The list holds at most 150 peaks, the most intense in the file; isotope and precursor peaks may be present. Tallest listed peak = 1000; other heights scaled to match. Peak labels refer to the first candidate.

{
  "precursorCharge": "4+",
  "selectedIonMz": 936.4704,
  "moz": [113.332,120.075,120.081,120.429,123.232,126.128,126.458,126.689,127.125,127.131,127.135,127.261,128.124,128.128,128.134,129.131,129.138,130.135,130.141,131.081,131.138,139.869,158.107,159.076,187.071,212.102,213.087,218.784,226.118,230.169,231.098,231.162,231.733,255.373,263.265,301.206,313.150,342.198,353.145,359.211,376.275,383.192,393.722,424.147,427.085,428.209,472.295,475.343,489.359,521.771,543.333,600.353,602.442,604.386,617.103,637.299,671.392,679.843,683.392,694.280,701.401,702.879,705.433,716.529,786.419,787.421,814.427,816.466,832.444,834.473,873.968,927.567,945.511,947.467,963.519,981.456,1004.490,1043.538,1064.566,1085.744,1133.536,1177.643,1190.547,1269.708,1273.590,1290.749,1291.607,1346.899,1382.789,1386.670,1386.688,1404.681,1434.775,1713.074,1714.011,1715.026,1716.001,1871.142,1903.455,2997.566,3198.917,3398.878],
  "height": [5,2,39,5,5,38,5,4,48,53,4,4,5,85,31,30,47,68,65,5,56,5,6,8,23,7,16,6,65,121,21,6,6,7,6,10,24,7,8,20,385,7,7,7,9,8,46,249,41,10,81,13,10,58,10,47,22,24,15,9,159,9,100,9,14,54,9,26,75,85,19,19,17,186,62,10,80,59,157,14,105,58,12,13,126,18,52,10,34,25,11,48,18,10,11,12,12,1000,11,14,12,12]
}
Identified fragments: 120.08 is immonium F, 126.13 is reporter ion, 127.13 is reporter ion, 127.13 is reporter ion, 127.14 is reporter ion, 128.12 is reporter ion, 128.13 is reporter ion, 128.13 is reporter ion, 129.13 is reporter ion, 129.14 is reporter ion, 130.14 is reporter ion, 130.14 is reporter ion, 131.08 is int GT-CO, 131.14 is reporter ion, 159.08 is int GT, 187.07 is int GE, 213.09 is int TE-H2O, 226.12 is int PQ, 230.17 is cleaved tag, 231.10 is int TE, 313.15 is int SPQ, 359.21 is b1, 376.28 is y1, 472.30 is b2, 475.34 is y2, 543.33 is b3, 600.35 is b4, 604.39 is y3, 683.39 is b5-H2O, 701.40 is b5, 705.43 is y4, 814.43 is b6-H2O, 816.47 is y5-H2O, 832.44 is b6, 834.47 is y5, 873.97 is y14²⁺, 945.51 is y6-H2O, 947.47 is b7, 963.52 is y6, 1004.49 is b8, 1064.57 is y7, 1133.54 is b9, 1177.64 is y8, 1190.55 is b10, 1273.59 is b11-H2O, 1291.61 is b11, 1386.67 is b12-H2O, 1404.68 is b12, 1434.78 is y11
Sequence: (+229.16)-ELAGTMDGEGTLFQTESPQSGSILTEETEVK(+229.16), firm, 99%
Formula: C154[13C]8H262N36[15N]2O60S | Calculated monoisotopic mass: 3741.8548 Da | Precursor error: -0.6 ppm | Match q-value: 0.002 | Protein match: Pre-B-cell leukemia transcription factor-interacting protein 1 (PBXIP1, Q96AQ6) | Observed mass: 3741.852 Da | Stretches of unproven order: F13-S17, P18-S20, G21-I23

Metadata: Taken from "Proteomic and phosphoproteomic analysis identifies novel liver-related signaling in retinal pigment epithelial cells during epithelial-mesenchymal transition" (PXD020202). The sample material stems from Homo sapiens. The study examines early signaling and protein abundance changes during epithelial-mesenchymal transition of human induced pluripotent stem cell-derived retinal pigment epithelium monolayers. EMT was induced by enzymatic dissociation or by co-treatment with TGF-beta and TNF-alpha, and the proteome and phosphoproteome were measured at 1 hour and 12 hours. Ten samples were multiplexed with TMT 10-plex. Experimental condition: strain: hiPSC-derived retinal pigment epithelium (from IMR-90 fibroblast iPSCs); material: cells. The proteins had been digested by trypsin. Instrument used: Q Exactive. Fragments with a clear isotope pattern were recalculated as singly charged ions.